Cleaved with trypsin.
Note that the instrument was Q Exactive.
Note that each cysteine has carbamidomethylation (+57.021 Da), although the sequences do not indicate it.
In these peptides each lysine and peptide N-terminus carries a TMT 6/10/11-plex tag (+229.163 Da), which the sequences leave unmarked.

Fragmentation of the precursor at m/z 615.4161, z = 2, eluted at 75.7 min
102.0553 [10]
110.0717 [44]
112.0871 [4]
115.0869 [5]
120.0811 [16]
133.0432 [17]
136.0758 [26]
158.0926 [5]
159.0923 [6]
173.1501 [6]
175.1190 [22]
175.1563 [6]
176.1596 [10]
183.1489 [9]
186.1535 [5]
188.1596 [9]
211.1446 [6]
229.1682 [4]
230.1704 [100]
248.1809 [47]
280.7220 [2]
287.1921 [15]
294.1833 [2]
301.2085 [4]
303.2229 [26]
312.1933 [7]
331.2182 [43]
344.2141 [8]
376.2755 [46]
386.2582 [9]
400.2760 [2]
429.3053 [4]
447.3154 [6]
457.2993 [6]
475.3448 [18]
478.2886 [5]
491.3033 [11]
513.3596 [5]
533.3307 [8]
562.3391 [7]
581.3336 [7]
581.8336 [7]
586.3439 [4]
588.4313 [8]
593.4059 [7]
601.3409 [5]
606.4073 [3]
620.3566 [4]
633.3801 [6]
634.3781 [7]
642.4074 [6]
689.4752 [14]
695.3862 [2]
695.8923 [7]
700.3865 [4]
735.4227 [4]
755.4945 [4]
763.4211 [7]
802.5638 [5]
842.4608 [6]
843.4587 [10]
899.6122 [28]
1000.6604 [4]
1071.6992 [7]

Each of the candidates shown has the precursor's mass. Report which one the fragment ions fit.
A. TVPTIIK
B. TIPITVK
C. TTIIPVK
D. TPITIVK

Pick D, TPITIVK.

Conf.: firm
Labelled peaks: 230.1704 cleaved tag, 376.2755 y1+, 331.2182 b1+, 899.6122 y6+, 303.2229 a1+, 475.3448 y2+, 689.4752 y4+, 588.4313 y3+, 312.1933 int. PIT, 642.4074 b4+, 802.5638 y5+, 513.3596 a3+, 755.4945 b5+, 606.4073 parent-H2O++, 294.1833 int. PIT-H2O, 400.2760 a2+